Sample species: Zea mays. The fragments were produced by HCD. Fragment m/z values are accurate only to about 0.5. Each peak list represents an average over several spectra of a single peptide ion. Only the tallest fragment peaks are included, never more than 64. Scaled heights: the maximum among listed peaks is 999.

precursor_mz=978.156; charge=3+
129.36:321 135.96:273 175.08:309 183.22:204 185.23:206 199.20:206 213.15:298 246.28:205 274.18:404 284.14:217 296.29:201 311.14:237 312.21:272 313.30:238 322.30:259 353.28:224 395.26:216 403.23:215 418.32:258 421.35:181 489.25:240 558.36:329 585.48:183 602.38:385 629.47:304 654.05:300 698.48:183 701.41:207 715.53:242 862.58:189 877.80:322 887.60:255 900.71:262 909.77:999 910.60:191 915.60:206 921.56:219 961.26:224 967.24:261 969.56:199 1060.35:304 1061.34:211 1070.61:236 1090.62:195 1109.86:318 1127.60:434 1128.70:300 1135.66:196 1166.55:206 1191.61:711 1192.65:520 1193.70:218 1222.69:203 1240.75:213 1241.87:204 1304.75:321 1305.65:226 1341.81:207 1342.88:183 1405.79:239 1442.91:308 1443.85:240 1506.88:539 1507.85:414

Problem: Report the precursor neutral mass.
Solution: First m/z − 1.00728, then × 3: 2931.446 Da.

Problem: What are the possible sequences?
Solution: LC(cam)EQALVSVDPTITTLGTM(ox)QEAHVFR
Match probability: 99%

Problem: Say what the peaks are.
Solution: 909.77 (y16²⁺) | 1191.61 (y10) | 1506.88 (y13) | 1192.65 (y10 isotope) | 1507.85 (y13 isotope) | 274.18 (b2) | 602.38 (b5) | 558.36 (y4) | 1304.75 (y11) | 1109.86 (y20²⁺) | 175.08 (y1) | 1060.35 (y19²⁺) | 629.47 (y5) | 967.24 (y17²⁺) | 322.30 (y2) | 887.60 (y24³⁺) | 715.53 (b6) | 1405.79 (y12) | 1305.65 (y11 isotope) | 403.23 (b3) | 1166.55 (y21²⁺) | 246.28 (a2) | 862.58 (b16-H2O²⁺) | 698.48 (b6-NH3) | 421.35 (y3)

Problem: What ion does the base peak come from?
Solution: Ion y16²⁺ is the peak at m/z 909.77: the last 16 residues (PTITTLGTMQEAHVFR), charge 2+.

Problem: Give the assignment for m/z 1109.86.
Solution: For m/z 1109.86, the assignment is y20²⁺: the last 20 residues (VSVDPTITTLGTMQEAHVFR), charge 2+.